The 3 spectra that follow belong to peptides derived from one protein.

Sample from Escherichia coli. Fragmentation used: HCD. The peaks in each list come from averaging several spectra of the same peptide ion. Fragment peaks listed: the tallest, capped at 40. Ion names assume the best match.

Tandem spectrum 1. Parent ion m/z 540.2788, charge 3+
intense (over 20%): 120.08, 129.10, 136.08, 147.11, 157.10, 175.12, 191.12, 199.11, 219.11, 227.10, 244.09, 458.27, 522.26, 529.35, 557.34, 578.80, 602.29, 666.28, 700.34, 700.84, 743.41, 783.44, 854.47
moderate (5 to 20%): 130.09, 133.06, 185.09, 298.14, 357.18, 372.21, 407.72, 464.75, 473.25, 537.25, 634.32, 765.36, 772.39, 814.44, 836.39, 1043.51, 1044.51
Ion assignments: 175.12 [y1], 298.14 [int. PEA], 372.21 [y3-H2O], 458.27 [b4], 473.25 [y4-CH4SO], 529.35 [a5], 537.25 [y4], 557.34 [b5], 602.29 [y5-CH4SO], 666.28 [y5], 765.36 [y6], 772.39 [y7-CH4SO], 783.44 [b7], 836.39 [y7], 854.47 [b8]
Sequences that fit:
  RISTVPEAVEM(+15.99)QSR 99%

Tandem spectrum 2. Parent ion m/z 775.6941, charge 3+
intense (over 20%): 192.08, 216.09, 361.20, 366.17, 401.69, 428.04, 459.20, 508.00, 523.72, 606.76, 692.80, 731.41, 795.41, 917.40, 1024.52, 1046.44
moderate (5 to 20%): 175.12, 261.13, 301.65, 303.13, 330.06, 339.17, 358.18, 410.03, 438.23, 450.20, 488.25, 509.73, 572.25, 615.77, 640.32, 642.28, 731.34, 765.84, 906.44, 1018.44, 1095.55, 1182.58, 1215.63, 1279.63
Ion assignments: 261.13 [int. LM(+15.99)], 301.65 [b5 2+], 358.18 [int. PLM(+15.99)], 366.17 [b6 2+], 401.69 [b7 2+], 438.23 [y3], 450.20 [b8-H2O 2+], 459.20 [b8 2+], 488.25 [b4], 523.72 [b9 2+], 572.25 [b10 2+], 606.76 [b11-H2O 2+], 615.77 [b11 2+], 640.32 [y11 2+], 642.28 [b12-H2O 2+], 692.80 [b13-H2O 2+], 731.34 [b6], 731.41 [y6-CH4SO], 765.84 [b14 2+], 795.41 [y6], 906.44 [y7-NH3], 917.40 [b8], 1018.44 [a9], 1024.52 [y8], 1046.44 [b9], 1095.55 [y9], 1182.58 [y10], 1215.63 [y11-CH4SO], 1279.63 [y11]
Sequences that fit:
  RHGHNEADEPSATQPLM(+15.99)YQK 99%

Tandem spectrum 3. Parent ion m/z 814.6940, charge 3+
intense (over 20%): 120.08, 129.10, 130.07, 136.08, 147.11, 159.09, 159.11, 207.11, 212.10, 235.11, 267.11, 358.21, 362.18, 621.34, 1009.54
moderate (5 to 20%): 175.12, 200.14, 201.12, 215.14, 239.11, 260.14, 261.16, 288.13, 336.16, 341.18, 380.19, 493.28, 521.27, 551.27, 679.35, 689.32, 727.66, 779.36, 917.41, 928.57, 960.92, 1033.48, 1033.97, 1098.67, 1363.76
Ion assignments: 120.08 [Imm-F], 129.10 [y1-H2O], 136.08 [Imm-Y], 147.11 [y1], 159.09 [Imm-W], 207.11 [a2], 212.10 [int. PN], 235.11 [b2], 239.11 [int. HE-CO], 260.14 [int. TW-CO], 261.16 [y2], 267.11 [int. HE], 288.13 [int. TW], 336.16 [b3], 341.18 [y3-NH3], 358.21 [y3], 521.27 [y4], 779.36 [y6], 917.41 [y14 2+], 960.92 [y15 2+]
Sequences that fit:
  SFTWSPYLNHEWDEEYPNK 99%

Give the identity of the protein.
2-oxoglutarate dehydrogenase E1 component (sucA, P0AFG3).

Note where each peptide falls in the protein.
RHGHNEADEPSATQPLMYQK (457-476), SFTWSPYLNHEWDEEYPNK (530-548), RISTVPEAVEMQSR (560-573).

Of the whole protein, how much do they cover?
Covered residues: 53/933 (6%).